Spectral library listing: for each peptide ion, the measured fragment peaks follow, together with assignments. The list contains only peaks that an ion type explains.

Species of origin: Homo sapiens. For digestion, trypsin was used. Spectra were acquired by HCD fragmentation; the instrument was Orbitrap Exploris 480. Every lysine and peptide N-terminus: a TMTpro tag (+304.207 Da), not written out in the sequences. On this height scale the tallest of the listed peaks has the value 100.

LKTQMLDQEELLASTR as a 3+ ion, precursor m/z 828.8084
1) 158.092|17 y1-NH3
2) 175.119|78 y1
3) 305.215|100 tag ion
4) 390.305|19 a1
5) 418.298|24 b1
6) 434.235|20 y4
7) 540.357|11 b4^2
8) 660.406|12 y6
9) 719.935|11 b7^2
10) 789.447|17 y7
11) 913.004|13 b10^2
12) 1029.530|12 y9-NH3
13) 1046.548|34 y9
14) 1161.567|14 y10
15) 1634.804|13 y14
Match probability: 99%

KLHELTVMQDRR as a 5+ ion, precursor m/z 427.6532
1) 110.071|100 Imm-H
2) 112.087|4 Imm-R-NH3
3) 158.093|4 y1-NH3
4) 166.114|6 y2^2
5) 175.119|17 y1
6) 305.214|9 tag ion
7) 314.193|2 y2-NH3
8) 331.220|4 y2
9) 369.262|8 b1^2
10) 425.804|9 b2^2
11) 453.235|2 y7^2
12) 494.334|2 b3^2
13) 509.777|2 y8^2
14) 557.276|2 y4-NH3
15) 688.319|3 y5-NH3
16) 787.390|1 y6-NH3
Match probability: 99%